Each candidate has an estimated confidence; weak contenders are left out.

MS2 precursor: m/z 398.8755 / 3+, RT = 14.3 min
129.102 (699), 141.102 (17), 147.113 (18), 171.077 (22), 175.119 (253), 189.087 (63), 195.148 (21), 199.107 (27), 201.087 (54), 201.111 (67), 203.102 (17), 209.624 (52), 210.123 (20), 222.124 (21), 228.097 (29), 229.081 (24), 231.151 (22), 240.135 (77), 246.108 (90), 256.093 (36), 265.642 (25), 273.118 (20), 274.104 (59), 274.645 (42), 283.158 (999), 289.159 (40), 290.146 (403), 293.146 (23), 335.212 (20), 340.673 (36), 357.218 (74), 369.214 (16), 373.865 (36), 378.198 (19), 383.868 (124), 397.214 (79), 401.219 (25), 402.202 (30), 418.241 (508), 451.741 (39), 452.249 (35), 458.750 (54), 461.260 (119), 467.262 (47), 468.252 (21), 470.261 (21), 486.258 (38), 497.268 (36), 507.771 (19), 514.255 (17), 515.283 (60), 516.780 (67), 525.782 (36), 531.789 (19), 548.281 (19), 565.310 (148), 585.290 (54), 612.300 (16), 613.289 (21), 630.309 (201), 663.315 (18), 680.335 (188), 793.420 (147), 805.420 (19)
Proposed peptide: (cam)-SEKLDFKDR - 0.90
Modifications: carbamidomethylation on the N-terminus
Bonds covered: 8 of 8
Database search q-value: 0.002
Protein: Microtubule-associated protein tau (MAPT, P10636)
Location: 658-666
Organism: Homo sapiens
Order taken from the database: none
What each peak is:
175.119: y1
201.111: y3-17^2
209.624: y3^2
246.108: a2
256.093: b2-18
273.118: y2-17
274.104: b2
274.645: y4-17^2
283.158: y4^2
290.146: y2
340.673: y5^2
397.214: y6^2
401.219: y3-17
402.202: b3
418.241: y3
461.260: y7^2
486.258: internal EKLD
497.268: b4-18
515.283: b4
516.780: y8-18^2
525.782: y8^2
548.281: y4-17
565.310: y4
612.300: b5-18
630.309: b5
663.315: y5-17
680.335: y5
793.420: y6

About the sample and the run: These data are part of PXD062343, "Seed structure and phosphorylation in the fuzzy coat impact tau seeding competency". The sample was taken from Homo sapiens. Recorded for this sample: treatment: SAPK4 (MAPK13) kinase. Enzyme used for proteolysis: trypsin. Instrument: Orbitrap Exploris 480; fragmentation: HCD.